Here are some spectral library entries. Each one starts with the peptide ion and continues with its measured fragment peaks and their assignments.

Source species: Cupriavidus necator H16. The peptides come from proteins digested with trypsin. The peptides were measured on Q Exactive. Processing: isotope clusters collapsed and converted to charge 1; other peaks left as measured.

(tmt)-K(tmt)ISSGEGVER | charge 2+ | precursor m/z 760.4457
155.127 → 2;
156.124 → 2;
173.151 → 2;
175.120 → 9 = y1;
183.150 → 2;
186.154 → 1;
229.156 → 2;
230.171 → 9 = cleaved tag;
376.277 → 2;
460.253 → 4 = y4;
559.435 → 1 = a1;
587.430 → 3 = b1;
683.387 → 1;
700.514 → 1 = b2;
751.444 → 2 = prec-H2O²⁺;
820.383 → 2 = y8;
933.465 → 2 = y9;
1060.642 → 4 = b6;
1117.668 → 4 = b7;
1188.736 → 2 = a8;
1190.646 → 1;
1216.732 → 3 = b8;
1290.718 → 1;
1305.731 → 1;
1345.775 → 6 = b9;
1347.749 → 4;
1363.781 → 2;
1364.768 → 25;
1459.856 → 2;
1483.844 → 2;
1502.865 → 6;
1519.885 → 100 = prec
Confidence: 99%

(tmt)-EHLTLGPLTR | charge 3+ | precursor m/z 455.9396
101.072 → 4;
110.072 → 30 = imm. H;
112.088 → 8 = imm. R-NH3;
115.088 → 6;
116.072 → 5;
120.082 → 39;
132.082 → 4;
136.076 → 10;
153.103 → 5;
155.082 → 12 = int. GP;
158.093 → 11 = y1-NH3;
173.150 → 7;
175.120 → 42 = y1;
183.150 → 9;
187.145 → 13 = int. LT-CO;
197.130 → 6 = int. LT-H2O;
215.140 → 7 = int. LT;
230.171 → 52 = cleaved tag;
234.643 → 34;
243.114 → 7;
243.657 → 9 = y4²⁺;
247.198 → 5;
248.641 → 25 = b2²⁺;
255.146 → 12;
259.141 → 7 = y2-NH3;
268.167 → 6 = int. LGP;
272.174 → 10;
276.168 → 9 = y2;
291.184 → 4;
331.219 → 12 = a1;
344.214 → 4;
359.214 → 51 = b1;
376.277 → 31;
414.237 → 6;
420.679 → 4;
433.299 → 17;
446.247 → 8;
468.278 → 27 = a2;
473.331 → 6;
486.306 → 26 = y4;
496.274 → 100 = b2;
500.266 → 33;
526.300 → 8 = y5-NH3;
543.327 → 55 = y5;
558.346 → 6;
580.365 → 8;
581.316 → 6;
590.353 → 5;
609.310 → 15;
609.359 → 19 = b3;
656.411 → 29 = y6;
664.402 → 8;
666.379 → 8;
680.347 → 22;
692.396 → 41 = b4-H2O;
710.407 → 26 = b4;
713.432 → 4;
751.387 → 14;
756.411 → 10;
757.464 → 21 = y7;
777.489 → 20;
1113.582 → 4;
1211.786 → 6;
1365.900 → 8
Confidence: 99%

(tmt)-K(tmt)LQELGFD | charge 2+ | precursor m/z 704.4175
101.072 → 9 = imm. Q;
102.056 → 9 = imm. E;
110.072 → 18;
112.088 → 5;
115.087 → 6;
120.082 → 36 = imm. F;
132.103 → 6;
136.076 → 17;
141.103 → 5;
143.119 → 12;
155.082 → 5;
157.134 → 6;
158.093 → 6;
159.078 → 7;
159.093 → 14;
167.093 → 6;
173.151 → 12;
175.120 → 20;
177.103 → 6;
186.154 → 5;
201.125 → 6;
205.098 → 6;
230.171 → 100 = cleaved tag;
231.081 → 9;
236.104 → 7;
242.188 → 7;
247.198 → 7;
254.114 → 6;
254.146 → 6;
259.076 → 10;
270.183 → 9;
273.213 → 7;
287.195 → 7;
301.208 → 6;
302.152 → 5;
328.097 → 5;
344.215 → 9;
369.251 → 6;
376.277 → 30;
386.261 → 13;
414.292 → 5;
429.302 → 7;
447.315 → 5;
457.299 → 5;
473.326 → 5;
477.326 → 5;
587.429 → 5 = b1;
633.322 → 6;
695.411 → 5 = prec-H2O²⁺;
729.357 → 5;
747.368 → 28;
748.359 → 8;
828.573 → 22 = b3;
832.454 → 8;
860.449 → 15;
929.621 → 30 = a4;
957.617 → 59 = b4;
1042.707 → 14 = a5;
1070.700 → 24 = b5;
1127.723 → 37 = b6;
1246.794 → 15 = a7;
1252.698 → 8;
1274.790 → 6 = b7;
1407.830 → 44 = prec
Confidence: 95%

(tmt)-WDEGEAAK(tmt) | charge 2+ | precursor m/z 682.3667
101.072 → 4;
102.056 → 2 = imm. E;
110.072 → 4;
112.088 → 2;
120.082 → 3;
136.076 → 5;
141.103 → 2;
143.119 → 3;
155.127 → 2;
156.124 → 2;
158.093 → 4;
159.092 → 2 = imm. W;
169.134 → 2;
173.151 → 9;
175.120 → 13;
184.109 → 3;
186.154 → 6;
204.081 → 3;
213.088 → 2;
226.120 → 2;
230.171 → 62 = cleaved tag;
258.110 → 2 = int. GEA;
271.142 → 11;
288.205 → 4;
297.158 → 2;
301.245 → 3;
319.109 → 2;
329.240 → 5;
342.179 → 10;
373.119 → 2;
376.277 → 22 = y1;
388.257 → 4 = a1;
416.251 → 5 = b1;
434.136 → 4;
447.315 → 6 = y2;
489.280 → 3;
490.320 → 6;
518.352 → 8 = y3;
531.278 → 13 = b2;
589.389 → 4;
591.367 → 7;
632.327 → 2 = a3;
660.321 → 5 = b3;
691.439 → 3;
702.472 → 2;
704.415 → 7 = y5;
717.343 → 2 = b4;
818.390 → 3 = a5;
833.457 → 7 = y6;
846.385 → 7 = b5;
907.516 → 4;
917.421 → 6 = b6;
948.487 → 7 = y7;
988.456 → 4 = b7;
1006.469 → 2;
1020.590 → 2;
1134.563 → 5;
1190.602 → 2;
1191.591 → 3;
1208.609 → 48;
1301.724 → 2;
1345.717 → 4;
1363.726 → 100 = prec;
1700.791 → 2
Confidence: 99%

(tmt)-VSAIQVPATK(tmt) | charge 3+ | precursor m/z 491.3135
101.072 → 29 = imm. Q;
102.056 → 6;
110.072 → 21;
112.088 → 10;
116.071 → 4;
120.082 → 22;
132.082 → 5;
136.076 → 16;
141.103 → 25 = int. PA-CO;
143.119 → 10;
147.114 → 5;
158.093 → 6;
159.092 → 10;
167.094 → 6;
169.098 → 18 = int. PA;
173.151 → 8;
175.120 → 24;
177.103 → 7;
183.114 → 4;
183.150 → 6;
186.154 → 6;
200.140 → 4;
224.213 → 9;
230.171 → 99 = cleaved tag;
247.198 → 4;
273.214 → 6;
287.195 → 4;
301.189 → 4;
301.209 → 3;
301.245 → 11 = a1;
313.246 → 6;
320.189 → 6;
329.241 → 19 = b1;
343.256 → 6;
376.277 → 58 = y1;
376.731 → 5;
386.262 → 5;
400.278 → 4;
416.273 → 16 = b2;
433.299 → 9;
459.315 → 14 = a3;
463.308 → 4;
469.301 → 6 = b3-H2O;
477.325 → 48 = y2;
487.310 → 97 = b3;
489.361 → 6;
530.352 → 6 = y3-H2O;
548.362 → 40 = y3;
553.297 → 5;
572.399 → 8 = a4;
600.393 → 68 = b4;
617.421 → 10;
627.406 → 16 = y4-H2O;
645.415 → 100 = y4;
700.459 → 9 = a5;
728.453 → 62 = b5;
824.523 → 4;
825.523 → 5;
826.504 → 8;
827.507 → 15;
839.379 → 3;
917.545 → 6;
980.637 → 43;
1397.738 → 3
Confidence: 99%

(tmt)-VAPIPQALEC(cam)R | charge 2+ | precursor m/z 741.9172
101.072 → 6 = imm. Q;
102.056 → 5 = imm. E;
110.072 → 18;
112.088 → 9 = imm. R-NH3;
115.087 → 7;
120.082 → 14;
136.076 → 44;
141.103 → 7;
143.119 → 13;
155.083 → 5;
157.098 → 5;
158.093 → 7 = y1-NH3;
159.092 → 5;
159.114 → 6;
167.056 → 9;
167.094 → 4;
169.098 → 7;
173.151 → 13;
175.120 → 34 = y1;
183.150 → 5;
185.093 → 7;
186.154 → 10;
193.098 → 5;
226.120 → 14;
230.171 → 100 = cleaved tag;
239.096 → 5;
284.688 → 4;
297.158 → 13 = int. PQA;
299.062 → 23;
301.245 → 27 = a1;
315.261 → 4;
318.126 → 4 = y2-NH3;
327.169 → 5;
329.240 → 37 = b1;
335.151 → 19 = y2;
342.167 → 4;
343.256 → 5;
359.029 → 10;
372.283 → 7 = a2;
376.277 → 32;
400.278 → 37 = b2;
410.241 → 5 = int. IPQA;
430.768 → 5;
433.299 → 6;
443.320 → 6;
471.316 → 28;
497.331 → 5 = b3;
539.287 → 4 = int. PQALE;
568.367 → 4;
582.420 → 8 = a4;
610.415 → 25 = b4;
722.442 → 16;
856.402 → 6 = y7-NH3;
857.512 → 5;
873.427 → 18 = y7;
885.508 → 6;
906.564 → 4 = b7;
1083.563 → 28 = y9;
1088.638 → 7;
1154.600 → 24 = y10;
1253.667 → 5;
1310.692 → 5;
1327.721 → 40;
1482.838 → 74 = prec
Confidence: 99%